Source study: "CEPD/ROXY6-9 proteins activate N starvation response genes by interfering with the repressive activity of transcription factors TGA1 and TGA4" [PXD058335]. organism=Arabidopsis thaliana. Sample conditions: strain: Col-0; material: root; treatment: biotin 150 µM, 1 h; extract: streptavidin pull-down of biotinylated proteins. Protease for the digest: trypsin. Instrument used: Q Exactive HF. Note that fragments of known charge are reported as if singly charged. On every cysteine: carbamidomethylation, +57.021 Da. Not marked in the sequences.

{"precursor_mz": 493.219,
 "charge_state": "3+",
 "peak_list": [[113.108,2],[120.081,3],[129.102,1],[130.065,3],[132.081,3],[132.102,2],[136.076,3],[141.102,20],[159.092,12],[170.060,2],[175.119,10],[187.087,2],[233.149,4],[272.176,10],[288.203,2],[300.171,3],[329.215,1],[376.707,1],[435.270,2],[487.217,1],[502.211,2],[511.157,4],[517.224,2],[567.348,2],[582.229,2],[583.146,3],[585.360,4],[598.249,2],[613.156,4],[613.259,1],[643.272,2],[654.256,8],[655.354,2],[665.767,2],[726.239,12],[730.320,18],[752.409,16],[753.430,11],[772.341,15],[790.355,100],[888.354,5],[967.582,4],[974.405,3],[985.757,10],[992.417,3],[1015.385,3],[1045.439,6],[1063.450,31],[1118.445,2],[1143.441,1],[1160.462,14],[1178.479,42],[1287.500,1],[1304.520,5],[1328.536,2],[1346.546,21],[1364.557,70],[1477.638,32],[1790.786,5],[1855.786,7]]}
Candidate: IWDASDPGYFLR plus a calcium ion in place of two protons (+37.947 Da), site not determined (fairly high, 90%)
Observed mass: 1476.635 Da
Peak identities:
120.081 → immonium F
136.076 → immonium Y
159.092 → immonium W
175.119 → y1
272.176 → a2
288.203 → y2
300.171 → b2
376.707 → y6^2
435.270 → y3
487.217 → prec-H2O^3
655.354 → y5
726.239 → b6
752.409 → y6
888.354 → y7-NH3
974.405 → y8-H2O
992.417 → y8
1045.439 → y9-H2O
1063.450 → y9
1160.462 → y10-H2O
1178.479 → y10
1346.546 → y11-H2O
1364.557 → y11
1477.638 → prec